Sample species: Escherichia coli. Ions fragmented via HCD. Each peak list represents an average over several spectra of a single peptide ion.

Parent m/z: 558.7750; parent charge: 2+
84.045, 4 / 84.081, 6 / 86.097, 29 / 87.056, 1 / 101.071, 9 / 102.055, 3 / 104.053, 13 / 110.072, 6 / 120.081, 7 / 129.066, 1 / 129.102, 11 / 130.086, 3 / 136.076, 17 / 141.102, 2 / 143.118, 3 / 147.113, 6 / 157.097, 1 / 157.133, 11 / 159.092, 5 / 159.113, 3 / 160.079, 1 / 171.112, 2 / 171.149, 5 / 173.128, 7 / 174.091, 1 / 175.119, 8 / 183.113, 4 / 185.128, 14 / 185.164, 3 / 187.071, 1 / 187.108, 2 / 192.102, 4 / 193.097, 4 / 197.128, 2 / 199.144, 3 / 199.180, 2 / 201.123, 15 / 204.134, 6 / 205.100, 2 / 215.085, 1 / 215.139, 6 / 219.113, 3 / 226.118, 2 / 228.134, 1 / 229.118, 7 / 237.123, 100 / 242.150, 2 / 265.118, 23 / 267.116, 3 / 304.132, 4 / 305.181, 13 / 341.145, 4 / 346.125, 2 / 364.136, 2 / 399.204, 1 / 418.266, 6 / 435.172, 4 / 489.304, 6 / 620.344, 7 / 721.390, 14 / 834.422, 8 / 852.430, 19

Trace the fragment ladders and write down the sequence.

Charge 2+ and m/z 558.7750 put the neutral mass of the precursor at 1115.535 Da.

y-ion series, C-terminus onward, starting at 19.018 (water plus a proton):
y1 147.113: +128.095 = K
y2 204.134: +57.021 = G
y3 305.181: +101.047 = T
y4 418.266: +113.085 = L/I
y5 489.304: +71.038 = A
y6 620.344: +131.040 = M
y7 721.390: +101.046 = T
y8 852.430: +131.040 = M
Gap from the last y ion to MH+: 264.11 = a gap consistent with T + Y

Together the steps give [gap 264.11]MTMALTGK, with each open stretch written as its mass. Each L may be isoleucine.

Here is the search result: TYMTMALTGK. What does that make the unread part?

TY weighs 264.111, for the gap of 264.11.
Calculated mass 1115.536 Da; observed 1115.535 Da.

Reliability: 99%
Annotation:
Imm-K-NH3: 84.081
Imm-L/I: 86.097
Imm-M: 104.053
y1-H2O: 129.102
y1-NH3: 130.086
Imm-Y: 136.076
y1: 147.113
int. AL-CO: 157.133
int. AL: 185.128
y2-NH3: 187.108
int. LT-H2O: 197.128
y2: 204.134
int. LT: 215.139
a2: 237.123
b2: 265.118
int. TMA: 304.132
y3: 305.181
int. MTM-H2O: 346.125
int. MTM: 364.136
y4: 418.266
int. MTMA: 435.172
y5: 489.304
y6: 620.344
y7: 721.390
y8-H2O: 834.422
y8: 852.430